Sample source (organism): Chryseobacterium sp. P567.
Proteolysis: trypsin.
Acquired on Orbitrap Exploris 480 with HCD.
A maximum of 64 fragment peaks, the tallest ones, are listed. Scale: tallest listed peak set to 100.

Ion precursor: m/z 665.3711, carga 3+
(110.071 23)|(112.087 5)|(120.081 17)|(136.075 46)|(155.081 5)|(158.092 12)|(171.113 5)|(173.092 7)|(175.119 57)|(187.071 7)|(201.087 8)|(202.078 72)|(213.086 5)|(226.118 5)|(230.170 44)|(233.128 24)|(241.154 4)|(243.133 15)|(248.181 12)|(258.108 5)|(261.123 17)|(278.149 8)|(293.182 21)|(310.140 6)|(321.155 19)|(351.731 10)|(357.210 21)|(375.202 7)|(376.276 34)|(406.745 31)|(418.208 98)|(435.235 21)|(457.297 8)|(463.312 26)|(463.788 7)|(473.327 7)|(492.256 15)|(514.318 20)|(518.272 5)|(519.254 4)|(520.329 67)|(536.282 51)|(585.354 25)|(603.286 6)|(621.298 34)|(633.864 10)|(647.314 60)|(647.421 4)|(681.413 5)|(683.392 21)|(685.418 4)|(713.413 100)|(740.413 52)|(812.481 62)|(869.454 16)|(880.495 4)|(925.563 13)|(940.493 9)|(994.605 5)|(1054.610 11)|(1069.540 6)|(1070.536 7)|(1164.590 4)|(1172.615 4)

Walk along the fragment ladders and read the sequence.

The neutral mass calculated from the precursor m/z 665.3711 and charge 3+ is 1993.091 Da.

We read the y series from the C-terminus, starting from water plus a proton (19.018):
y1 376.276: +357.258 = K(+229.16)
y2 463.312: +87.036 = S
y3 520.329: +57.017 = G
y4 683.392: +163.063 = Y
y5 740.413: +57.021 = G
y6 869.454: +129.041 = E
y7 940.493: +71.039 = A
y8 1069.540: +129.047 = E
Gap from the last y ion to MH+: 924.56 = an open gap

The b ions, taken from the N-terminus, build up from a proton (1.007):
b? 457.297: +456.290 = a gap that could be A + R, or L/I + N, or Q + V, after taking off the terminal +229.16
b? 514.318: +57.021 = G
b? 585.354: +71.036 = A
b? 713.413: +128.059 = Q
b? 812.481: +99.068 = V
b? 925.563: +113.082 = L/I
b? 1054.610: +129.047 = E

Sequence with mass gaps: {456.290}GAQVLEAEGYGSK(+229.16). L is written for L/I.

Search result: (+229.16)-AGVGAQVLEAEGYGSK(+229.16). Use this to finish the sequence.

456.290 = (+229.16)-AGV (calculated 456.290)
Total: 1993.089 Da calculated, 1993.091 Da from the precursor.

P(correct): 99%
Fragment ions: b6 713.413 | y3 520.329 | b7 812.481 | y5 740.413 | immonium Y 136.075 | tag ion 230.170 | y1 376.276 | y2 463.312 | b5 585.354 | y6²⁺ 435.235 | y4 683.392 | b4 514.318 | y6 869.454 | int LE 243.133 | b8 925.563 | b9 1054.610 | y7 940.493 | b3 457.297 | int EA 201.087 | int EG 187.071 | y8 isotope 1070.536 | int EA-CO 173.092 | y8 1069.540 | int AEG 258.108 | a6 685.418